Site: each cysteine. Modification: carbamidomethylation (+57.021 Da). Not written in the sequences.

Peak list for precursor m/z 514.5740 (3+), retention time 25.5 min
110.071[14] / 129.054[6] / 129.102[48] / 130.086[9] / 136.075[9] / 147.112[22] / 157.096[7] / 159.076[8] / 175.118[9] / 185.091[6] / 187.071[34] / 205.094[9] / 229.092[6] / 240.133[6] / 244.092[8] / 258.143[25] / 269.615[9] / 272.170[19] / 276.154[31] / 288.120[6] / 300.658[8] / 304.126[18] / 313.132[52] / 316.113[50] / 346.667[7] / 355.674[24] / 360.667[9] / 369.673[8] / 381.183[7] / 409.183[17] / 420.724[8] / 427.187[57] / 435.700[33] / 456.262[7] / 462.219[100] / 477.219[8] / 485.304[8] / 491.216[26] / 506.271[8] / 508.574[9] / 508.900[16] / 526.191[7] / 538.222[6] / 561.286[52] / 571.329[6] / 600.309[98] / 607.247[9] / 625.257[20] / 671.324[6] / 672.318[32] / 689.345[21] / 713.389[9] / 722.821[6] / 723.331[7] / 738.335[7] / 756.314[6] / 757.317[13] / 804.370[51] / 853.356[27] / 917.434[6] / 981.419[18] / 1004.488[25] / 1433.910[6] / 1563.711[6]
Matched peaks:
147.11	y1+ +K
276.15	y2+ +E
462.22	y4+ +GE
561.29	y5+ +V
689.35	y6+ +Q
804.37	y7+ +D
1004.49	y9+ +SL
722.82	y13++
185.09	b2+ +PS
409.18	b4+ +SH
205.09	b4++
538.22	b5+ +E
269.62	b5++
625.26	b6+ +S
313.13	b6++
738.34	b7+ +L
369.67	b7++
853.36	b8+ +D
427.19	b8++
981.42	b9+ +Q
491.22	b9++
129.10	y1-H2O+
130.09	y1-NH3+
258.14	y2-H2O+
672.32	y6-NH3+
607.25	b6-H2O+
304.13	b6-H2O++
360.67	b7-H2O++
157.10	a2+
508.57	p-H2O+++
508.90	p-NH3+++
159.08	int GE-CO
187.07	int GE
244.09	int DQ
316.11	int GEE
110.07	imm. H
Interpretation: PSSHESLDQVGEEK
P(correct): 99%
Modifications: none | Error: -0.2 ppm | Protein: Protein kinase C iota type (PRKCI, P41743) | Position in protein: 221-234 | Species: Homo sapiens | Precursor neutral mass: 1540.700 Da | Residues the ladder does not order: S3-H4, G11-E12

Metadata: Organism(s): Homo sapiens. Fragmentation: HCD.